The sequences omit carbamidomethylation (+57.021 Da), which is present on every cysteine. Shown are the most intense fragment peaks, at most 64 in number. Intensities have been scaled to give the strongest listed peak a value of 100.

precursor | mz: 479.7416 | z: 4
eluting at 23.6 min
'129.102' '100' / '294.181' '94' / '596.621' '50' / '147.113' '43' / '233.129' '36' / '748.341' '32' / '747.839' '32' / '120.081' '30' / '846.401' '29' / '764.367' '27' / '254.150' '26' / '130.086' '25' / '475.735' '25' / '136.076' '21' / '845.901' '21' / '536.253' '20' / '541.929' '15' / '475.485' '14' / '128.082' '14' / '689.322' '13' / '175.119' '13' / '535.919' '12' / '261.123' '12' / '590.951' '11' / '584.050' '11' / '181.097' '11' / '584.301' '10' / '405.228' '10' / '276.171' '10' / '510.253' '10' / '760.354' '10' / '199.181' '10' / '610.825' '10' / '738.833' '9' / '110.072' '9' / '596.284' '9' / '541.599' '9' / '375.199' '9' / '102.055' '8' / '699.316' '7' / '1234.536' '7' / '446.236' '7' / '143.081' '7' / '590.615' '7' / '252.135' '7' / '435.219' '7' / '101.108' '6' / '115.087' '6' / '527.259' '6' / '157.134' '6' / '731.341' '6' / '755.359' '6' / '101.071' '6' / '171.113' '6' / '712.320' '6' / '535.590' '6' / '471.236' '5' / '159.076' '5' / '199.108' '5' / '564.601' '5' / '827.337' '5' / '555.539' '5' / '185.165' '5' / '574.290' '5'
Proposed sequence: KPYSSRLEKDDSTDFK 99%
Modifications: none; Molecular formula: C83H130N22O30; Error: +2.6 ppm; Matched intensity: 57%; Cleavages seen: 8 of 15; Protein match: Protein phosphatase 1 regulatory subunit 12A (PPP1R12A, O14974); Position in protein: 918-933; Organism: Homo sapiens; Neutral mass: 1914.937 Da; Order taken from the database: S4-K9, D11-S12, T13-D14
Annotated peaks: 101.108 is a1 | 102.055 is imm. E | 120.081 is imm. F | 129.102 is y1-H2O | 130.086 is y1-NH3 | 136.076 is imm. Y | 147.113 is y1 | 276.171 is y2-H2O | 294.181 is y2 | 475.485 is p-NH3 4+ | 475.735 is p-NH3 4+ 13C | 510.253 is y4 | 541.599 is b14 3+ | 541.929 is b14 3+ 13C | 590.615 is b15 3+ | 590.951 is b15 3+ 13C | 596.621 is y15 3+ | 712.320 is y6 | 755.359 is y13-H2O 2+ | 764.367 is y13 2+ | 827.337 is y7 | 845.901 is y14 2+ | 846.401 is y14 2+ 13C

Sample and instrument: This one is from Homo sapiens. Recorded for this sample: strain: HEK293T; medium: DMEM with 10% fetal calf serum and 2 mM glutamine; method: Q Exactive, HCD, label-free. Protease for the digest: trypsin. The spectra were recorded with HCD fragmentation.